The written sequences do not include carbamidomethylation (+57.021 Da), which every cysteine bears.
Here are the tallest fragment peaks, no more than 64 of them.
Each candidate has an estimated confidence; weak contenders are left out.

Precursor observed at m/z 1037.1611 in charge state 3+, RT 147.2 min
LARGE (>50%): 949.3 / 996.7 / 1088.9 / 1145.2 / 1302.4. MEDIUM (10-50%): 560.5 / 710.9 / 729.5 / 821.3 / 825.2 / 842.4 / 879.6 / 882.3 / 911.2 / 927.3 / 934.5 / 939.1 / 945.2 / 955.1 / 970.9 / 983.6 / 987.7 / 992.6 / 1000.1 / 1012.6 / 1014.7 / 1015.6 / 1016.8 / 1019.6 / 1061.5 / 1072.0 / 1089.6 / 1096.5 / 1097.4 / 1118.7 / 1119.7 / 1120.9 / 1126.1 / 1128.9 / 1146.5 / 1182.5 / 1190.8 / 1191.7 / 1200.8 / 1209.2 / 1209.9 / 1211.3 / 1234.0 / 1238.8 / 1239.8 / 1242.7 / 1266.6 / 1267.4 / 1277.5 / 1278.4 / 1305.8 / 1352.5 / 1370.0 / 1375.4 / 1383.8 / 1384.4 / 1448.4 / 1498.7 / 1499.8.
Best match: ITEYADQLLADLDDLDWPESLKDM(+15.99)QR
Match probability: 99%
Other candidates: none close
Modified residues: oxidation on M24 | Elemental formula: C135H209N33O49S | Share of listed intensity explained: 42% | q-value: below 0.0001 | Measured neutral mass: 3108.461 Da
Labelled peaks: 710.9: y11^2+ | 821.3: b7 | 825.2: y13^2+ | 882.3: y14^2+ | 934.5: b8 | 939.1: y15^2+ | 996.7: y16^2+ | 1088.9: y18^2+ | 1118.7: b10 | 1119.7: y9 | 1120.9: y9 isotope | 1145.2: y19^2+ | 1209.2: y20^2+ or b21^2+ | 1266.6: y21^2+ | 1302.4: y22^2+ | 1305.8: y10 | 1383.8: y23^2+ | 1448.4: y24^2+ | 1498.7: y25^2+

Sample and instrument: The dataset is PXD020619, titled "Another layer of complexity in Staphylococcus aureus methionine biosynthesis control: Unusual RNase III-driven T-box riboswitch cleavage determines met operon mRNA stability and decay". The sample analysed here came from Staphylococcus aureus subsp. aureus str. Newman. Recorded for this sample: strain: Newman; material: cells; medium: chemically defined medium without methionine; treatment: methionine addition after methionine deprivation; dose: 10 mM methionine; time: 240 min after methionine addition; method: Orbitrap Elite, label-free. The protease used was trypsin. Frag. method: CID. Fragment m/z values are accurate only to about 0.5.